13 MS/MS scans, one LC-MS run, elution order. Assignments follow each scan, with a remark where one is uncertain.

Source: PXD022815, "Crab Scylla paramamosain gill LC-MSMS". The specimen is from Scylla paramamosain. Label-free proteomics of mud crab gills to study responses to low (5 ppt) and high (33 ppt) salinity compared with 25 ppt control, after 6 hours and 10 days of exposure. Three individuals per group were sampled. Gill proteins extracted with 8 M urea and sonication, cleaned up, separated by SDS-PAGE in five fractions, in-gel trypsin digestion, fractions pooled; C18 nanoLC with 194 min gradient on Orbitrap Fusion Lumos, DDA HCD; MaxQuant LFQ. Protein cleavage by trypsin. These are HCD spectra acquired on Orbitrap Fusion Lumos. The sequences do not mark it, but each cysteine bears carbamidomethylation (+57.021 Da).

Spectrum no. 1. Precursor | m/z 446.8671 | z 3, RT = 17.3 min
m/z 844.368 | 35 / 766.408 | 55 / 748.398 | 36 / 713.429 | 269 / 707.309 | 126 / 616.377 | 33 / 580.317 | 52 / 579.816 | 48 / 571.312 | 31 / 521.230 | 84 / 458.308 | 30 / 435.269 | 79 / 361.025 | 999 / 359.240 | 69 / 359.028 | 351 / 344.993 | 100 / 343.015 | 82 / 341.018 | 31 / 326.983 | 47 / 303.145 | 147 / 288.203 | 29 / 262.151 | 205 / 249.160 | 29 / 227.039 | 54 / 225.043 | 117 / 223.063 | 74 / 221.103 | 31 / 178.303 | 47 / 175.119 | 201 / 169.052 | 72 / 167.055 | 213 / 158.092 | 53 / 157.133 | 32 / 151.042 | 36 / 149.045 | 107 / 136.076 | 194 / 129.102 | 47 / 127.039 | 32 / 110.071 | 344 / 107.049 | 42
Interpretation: IYAM[+15.9949]HWGSDSR
Estimated confidence: highly likely
Not ruled out: -
Mods: oxidation on M4
Molecular formula: C58H83N17O18S
Monoisotopic mass: 1337.5823 Da
Share of listed intensity explained: 27%
Explained peaks: immonium H 110.07, y2 262.15, y1 175.12, immonium Y 136.08, y6 707.31, y5 521.23, y1-NH3 158.09, y7 844.37, a2 249.16

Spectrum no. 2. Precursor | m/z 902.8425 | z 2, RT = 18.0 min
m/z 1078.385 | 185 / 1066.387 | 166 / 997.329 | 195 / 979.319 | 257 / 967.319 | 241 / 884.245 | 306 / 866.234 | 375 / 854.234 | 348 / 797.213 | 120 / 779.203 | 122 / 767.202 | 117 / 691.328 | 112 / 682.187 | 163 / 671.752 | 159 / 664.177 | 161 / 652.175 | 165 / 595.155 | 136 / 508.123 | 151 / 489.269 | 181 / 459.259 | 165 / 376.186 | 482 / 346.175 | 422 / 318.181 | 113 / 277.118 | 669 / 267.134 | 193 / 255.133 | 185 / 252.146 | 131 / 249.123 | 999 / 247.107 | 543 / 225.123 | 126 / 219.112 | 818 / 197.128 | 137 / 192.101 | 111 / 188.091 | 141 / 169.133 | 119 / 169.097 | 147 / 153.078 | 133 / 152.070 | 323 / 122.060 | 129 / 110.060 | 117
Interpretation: no peptide assigned

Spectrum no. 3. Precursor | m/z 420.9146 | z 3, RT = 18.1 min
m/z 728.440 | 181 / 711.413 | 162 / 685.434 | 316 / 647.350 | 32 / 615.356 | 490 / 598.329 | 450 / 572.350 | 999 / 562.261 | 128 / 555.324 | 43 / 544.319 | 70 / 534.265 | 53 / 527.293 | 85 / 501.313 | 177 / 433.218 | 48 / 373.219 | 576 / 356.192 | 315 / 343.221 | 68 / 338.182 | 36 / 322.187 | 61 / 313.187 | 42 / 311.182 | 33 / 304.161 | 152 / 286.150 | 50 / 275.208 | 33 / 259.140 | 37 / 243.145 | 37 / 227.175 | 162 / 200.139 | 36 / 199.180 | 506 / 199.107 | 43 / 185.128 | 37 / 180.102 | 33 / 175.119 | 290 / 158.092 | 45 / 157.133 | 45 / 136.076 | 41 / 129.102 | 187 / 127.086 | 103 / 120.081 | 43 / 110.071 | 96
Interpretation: RFEELTPIKK
Estimated confidence: about even
Not ruled out: -
Explained peaks: y1-H2O 129.10, b4 562.26, a4 534.27, b3 433.22, immonium F 120.08, b5²⁺ 338.18, y2 275.21

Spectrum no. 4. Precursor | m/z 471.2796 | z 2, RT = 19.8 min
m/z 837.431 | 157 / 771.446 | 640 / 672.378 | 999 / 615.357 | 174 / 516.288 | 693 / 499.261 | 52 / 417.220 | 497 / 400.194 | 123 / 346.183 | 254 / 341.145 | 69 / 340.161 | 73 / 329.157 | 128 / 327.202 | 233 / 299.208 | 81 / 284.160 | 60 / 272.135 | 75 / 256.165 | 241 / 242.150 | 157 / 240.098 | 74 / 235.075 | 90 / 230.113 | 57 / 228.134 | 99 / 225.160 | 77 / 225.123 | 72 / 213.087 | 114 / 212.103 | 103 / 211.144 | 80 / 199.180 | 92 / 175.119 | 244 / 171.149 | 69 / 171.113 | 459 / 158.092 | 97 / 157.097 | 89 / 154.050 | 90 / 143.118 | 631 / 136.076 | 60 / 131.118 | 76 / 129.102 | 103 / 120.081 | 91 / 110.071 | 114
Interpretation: GIVGQLAQR
Estimated confidence: more likely than not
Not ruled out: -
Explained peaks: y6 672.38, y7 771.45, a2 143.12, b2 171.11, y1 175.12, b4 327.20, y5 615.36, internal QL 242.15, internal VG-CO 129.10, y1-NH3 158.09, internal VG 157.10, a4 299.21

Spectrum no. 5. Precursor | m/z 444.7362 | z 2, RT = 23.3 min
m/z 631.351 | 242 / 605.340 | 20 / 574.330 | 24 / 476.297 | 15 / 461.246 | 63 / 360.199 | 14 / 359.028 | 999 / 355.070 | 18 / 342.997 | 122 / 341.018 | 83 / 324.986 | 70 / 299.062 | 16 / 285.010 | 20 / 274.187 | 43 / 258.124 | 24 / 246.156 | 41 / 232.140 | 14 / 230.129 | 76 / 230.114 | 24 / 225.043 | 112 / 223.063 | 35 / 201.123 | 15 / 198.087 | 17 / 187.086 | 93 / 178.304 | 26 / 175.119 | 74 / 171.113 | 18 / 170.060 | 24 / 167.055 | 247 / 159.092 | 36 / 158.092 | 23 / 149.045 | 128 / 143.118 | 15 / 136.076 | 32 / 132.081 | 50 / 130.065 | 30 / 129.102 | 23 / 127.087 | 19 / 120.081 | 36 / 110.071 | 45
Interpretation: AWGITQGR
Estimated confidence: highly likely
Not ruled out: -
Mods: none
Molecular formula: C39H61N13O11
Monoisotopic mass: 887.4613 Da
Share of listed intensity explained: 20%
Explained peaks: y6 631.35, a2 230.13, y1 175.12, y4 461.25, immonium W 159.09, b2 258.12, y5 574.33, y1-NH3 158.09, y3 360.20, y2 232.14

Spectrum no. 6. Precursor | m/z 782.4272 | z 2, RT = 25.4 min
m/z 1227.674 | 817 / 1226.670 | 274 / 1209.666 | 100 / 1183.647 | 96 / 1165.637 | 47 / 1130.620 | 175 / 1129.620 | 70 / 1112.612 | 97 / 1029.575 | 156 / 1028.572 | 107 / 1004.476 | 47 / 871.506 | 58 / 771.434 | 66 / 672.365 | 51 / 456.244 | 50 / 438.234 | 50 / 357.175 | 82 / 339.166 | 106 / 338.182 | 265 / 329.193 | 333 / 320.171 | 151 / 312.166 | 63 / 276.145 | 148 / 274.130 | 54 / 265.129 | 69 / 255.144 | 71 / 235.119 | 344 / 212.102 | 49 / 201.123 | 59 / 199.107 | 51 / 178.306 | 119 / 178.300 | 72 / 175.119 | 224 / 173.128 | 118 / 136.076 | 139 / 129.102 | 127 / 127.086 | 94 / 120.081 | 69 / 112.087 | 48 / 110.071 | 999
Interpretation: no reliable match

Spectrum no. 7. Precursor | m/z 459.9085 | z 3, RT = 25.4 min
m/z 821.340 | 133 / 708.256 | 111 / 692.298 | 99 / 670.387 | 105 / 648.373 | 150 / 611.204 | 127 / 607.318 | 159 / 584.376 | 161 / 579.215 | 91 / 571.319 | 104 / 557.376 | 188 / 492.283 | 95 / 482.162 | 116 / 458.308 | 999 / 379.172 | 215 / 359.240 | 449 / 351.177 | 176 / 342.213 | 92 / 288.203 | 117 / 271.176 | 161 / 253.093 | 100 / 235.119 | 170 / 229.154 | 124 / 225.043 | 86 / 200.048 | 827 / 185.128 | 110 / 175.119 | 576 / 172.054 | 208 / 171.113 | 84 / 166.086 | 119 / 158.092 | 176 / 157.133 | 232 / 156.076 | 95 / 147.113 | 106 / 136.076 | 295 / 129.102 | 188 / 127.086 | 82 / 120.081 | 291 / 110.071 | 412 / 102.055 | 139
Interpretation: LPHDDNEVVALR
Estimated confidence: almost certain
Not ruled out: -
Mods: none
Molecular formula: C59H96N18O20
Monoisotopic mass: 1376.7048 Da
Share of listed intensity explained: 55%
Explained peaks: y4 458.31, y1 175.12, y3 359.24, immonium H 110.07, internal AL-CO 157.13, y5 557.38, y1-NH3 158.09, internal PH 235.12, y2-NH3 271.18, immonium E 102.06, b7 821.34, y2 288.20, internal HDDN 482.16, internal PHDDNE 708.26, internal AL 185.13, internal HD 253.09, b6 692.30, y3-NH3 342.21, internal PHDDN 579.22, internal VA 171.11

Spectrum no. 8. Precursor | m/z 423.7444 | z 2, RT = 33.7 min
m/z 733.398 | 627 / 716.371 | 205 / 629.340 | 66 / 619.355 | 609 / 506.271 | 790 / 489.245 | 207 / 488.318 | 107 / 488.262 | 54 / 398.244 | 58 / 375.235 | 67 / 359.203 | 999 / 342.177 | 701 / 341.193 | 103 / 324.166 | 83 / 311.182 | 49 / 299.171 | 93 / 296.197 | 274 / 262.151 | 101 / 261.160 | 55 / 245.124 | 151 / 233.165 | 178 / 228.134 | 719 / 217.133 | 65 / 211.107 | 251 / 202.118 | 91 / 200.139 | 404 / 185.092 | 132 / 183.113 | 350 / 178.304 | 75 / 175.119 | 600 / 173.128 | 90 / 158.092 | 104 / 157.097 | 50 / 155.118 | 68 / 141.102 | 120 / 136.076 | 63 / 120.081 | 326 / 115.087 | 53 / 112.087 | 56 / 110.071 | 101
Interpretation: INIFPSR
Estimated confidence: almost certain
Not ruled out: -
Mods: none
Molecular formula: C39H63N11O10
Monoisotopic mass: 845.4759 Da
Share of listed intensity explained: 80%
Explained peaks: y3 359.20, y4 506.27, b2 228.13, y3-NH3 342.18, y6 733.40, y5 619.36, y1 175.12, a2 200.14, immonium F 120.08, b2-NH3 211.11, y4-NH3 489.25, y6-NH3 716.37, internal IF-CO 233.17, y2-NH3 245.12, internal PS 185.09, y1-NH3 158.09, y3-H2O 341.19, y2 262.15, immonium R-NH3 112.09, internal IF 261.16, y4-H2O 488.26, internal PS-CO 157.10

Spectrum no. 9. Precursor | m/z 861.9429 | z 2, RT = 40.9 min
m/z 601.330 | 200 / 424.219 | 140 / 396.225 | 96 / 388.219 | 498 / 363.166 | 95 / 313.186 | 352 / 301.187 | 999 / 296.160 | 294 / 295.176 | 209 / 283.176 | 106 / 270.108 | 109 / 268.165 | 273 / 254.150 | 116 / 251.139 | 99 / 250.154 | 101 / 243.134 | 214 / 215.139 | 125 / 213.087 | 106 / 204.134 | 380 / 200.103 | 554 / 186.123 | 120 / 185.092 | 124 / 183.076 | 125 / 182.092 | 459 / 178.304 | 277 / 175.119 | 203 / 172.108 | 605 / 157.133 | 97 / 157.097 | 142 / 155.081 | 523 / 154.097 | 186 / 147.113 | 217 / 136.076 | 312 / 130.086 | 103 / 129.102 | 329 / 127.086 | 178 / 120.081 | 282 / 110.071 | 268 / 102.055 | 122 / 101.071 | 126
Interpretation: QAIEYGTLM[+15.9949]VGGVSPGK
Estimated confidence: highly likely
Not ruled out: -
Mods: oxidation on M9
Molecular formula: C75H123N19O25S
Monoisotopic mass: 1721.8658 Da
Share of listed intensity explained: 77%
Explained peaks: y3 301.19, a2 172.11, b2 200.10, internal PG 155.08, y4 388.22, b2-H2O 182.09, y2 204.13, b3 313.19, y1-H2O 129.10, immonium Y 136.08, b3-NH3 296.16, y1 147.11, internal IE 243.13, b3-H2O 295.18, y7 601.33, internal PG-CO 127.09, internal VG 157.10, y9²⁺ 424.22, a1 101.07, internal TL 215.14, b2-NH3 183.08, internal SP 185.09, immonium E 102.06, y2-H2O 186.12, y3-H2O 283.18, y1-NH3 130.09

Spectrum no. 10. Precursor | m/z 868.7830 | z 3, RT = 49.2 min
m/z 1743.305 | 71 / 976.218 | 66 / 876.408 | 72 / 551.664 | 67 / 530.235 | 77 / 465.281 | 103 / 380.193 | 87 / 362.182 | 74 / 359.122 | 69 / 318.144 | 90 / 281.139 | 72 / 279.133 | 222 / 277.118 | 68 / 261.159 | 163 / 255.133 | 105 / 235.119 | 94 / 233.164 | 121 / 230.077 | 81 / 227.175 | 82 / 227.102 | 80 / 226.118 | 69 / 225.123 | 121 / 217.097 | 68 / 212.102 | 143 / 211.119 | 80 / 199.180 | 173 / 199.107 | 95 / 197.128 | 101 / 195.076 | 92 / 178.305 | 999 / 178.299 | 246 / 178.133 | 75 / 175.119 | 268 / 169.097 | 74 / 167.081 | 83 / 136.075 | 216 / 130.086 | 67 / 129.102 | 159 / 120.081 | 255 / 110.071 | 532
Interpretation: no peptide assigned

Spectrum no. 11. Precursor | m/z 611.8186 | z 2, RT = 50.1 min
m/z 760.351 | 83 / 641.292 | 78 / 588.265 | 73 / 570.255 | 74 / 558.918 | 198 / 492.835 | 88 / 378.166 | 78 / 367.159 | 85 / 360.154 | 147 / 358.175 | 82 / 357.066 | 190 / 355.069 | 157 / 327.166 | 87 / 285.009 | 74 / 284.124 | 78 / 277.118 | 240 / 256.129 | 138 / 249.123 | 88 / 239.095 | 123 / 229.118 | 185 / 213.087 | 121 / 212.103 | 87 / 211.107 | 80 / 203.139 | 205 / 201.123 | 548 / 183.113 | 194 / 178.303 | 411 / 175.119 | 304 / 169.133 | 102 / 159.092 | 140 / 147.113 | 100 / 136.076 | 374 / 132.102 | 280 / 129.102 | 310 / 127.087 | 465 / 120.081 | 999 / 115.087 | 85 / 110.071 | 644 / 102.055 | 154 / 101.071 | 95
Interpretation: unknown

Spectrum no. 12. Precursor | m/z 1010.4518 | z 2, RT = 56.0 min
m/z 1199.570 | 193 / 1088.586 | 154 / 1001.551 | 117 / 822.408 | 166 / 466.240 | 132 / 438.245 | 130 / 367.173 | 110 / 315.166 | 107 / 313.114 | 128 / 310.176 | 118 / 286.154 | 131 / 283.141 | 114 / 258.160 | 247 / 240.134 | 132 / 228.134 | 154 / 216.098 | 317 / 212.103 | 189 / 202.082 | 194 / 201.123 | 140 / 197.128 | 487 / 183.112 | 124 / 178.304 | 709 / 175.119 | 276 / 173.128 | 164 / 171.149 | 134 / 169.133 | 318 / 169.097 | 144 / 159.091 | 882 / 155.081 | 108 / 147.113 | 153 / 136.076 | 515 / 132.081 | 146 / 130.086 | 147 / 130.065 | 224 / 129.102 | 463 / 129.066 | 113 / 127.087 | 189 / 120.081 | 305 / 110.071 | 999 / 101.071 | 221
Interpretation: none found

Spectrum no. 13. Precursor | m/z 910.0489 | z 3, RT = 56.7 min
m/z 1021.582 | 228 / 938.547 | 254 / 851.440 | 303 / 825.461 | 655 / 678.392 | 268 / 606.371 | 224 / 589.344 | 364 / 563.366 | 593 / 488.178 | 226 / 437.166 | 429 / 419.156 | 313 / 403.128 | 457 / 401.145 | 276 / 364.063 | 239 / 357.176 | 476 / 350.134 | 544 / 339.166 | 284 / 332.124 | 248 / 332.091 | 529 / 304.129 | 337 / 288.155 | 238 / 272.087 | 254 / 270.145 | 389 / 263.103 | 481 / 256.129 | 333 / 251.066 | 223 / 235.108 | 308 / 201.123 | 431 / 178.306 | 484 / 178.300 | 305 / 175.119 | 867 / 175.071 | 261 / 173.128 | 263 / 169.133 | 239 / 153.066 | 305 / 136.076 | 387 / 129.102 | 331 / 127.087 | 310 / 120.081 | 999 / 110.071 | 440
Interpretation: no peptide assigned